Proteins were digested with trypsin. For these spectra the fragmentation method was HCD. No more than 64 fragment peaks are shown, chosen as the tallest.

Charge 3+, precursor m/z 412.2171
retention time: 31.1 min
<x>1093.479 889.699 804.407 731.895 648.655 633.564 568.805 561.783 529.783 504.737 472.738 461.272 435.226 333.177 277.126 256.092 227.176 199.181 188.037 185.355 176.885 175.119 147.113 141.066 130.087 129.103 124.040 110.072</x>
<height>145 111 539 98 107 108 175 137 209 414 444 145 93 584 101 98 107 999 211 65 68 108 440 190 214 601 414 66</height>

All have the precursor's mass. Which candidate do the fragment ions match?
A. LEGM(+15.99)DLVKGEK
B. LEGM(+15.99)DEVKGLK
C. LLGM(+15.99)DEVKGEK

C
Per candidate, the matched b and y ions number 3 for A, 1 for B and 6 for C.

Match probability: 99%
Annotation: 129.103: y1-H2O, 130.087: y1-NH3, 147.113: y1, 199.181: a2, 227.176: b2, 333.177: y3, 461.272: y4, 472.738: y9-CH4SO^2, 504.737: y9^2, 804.407: y7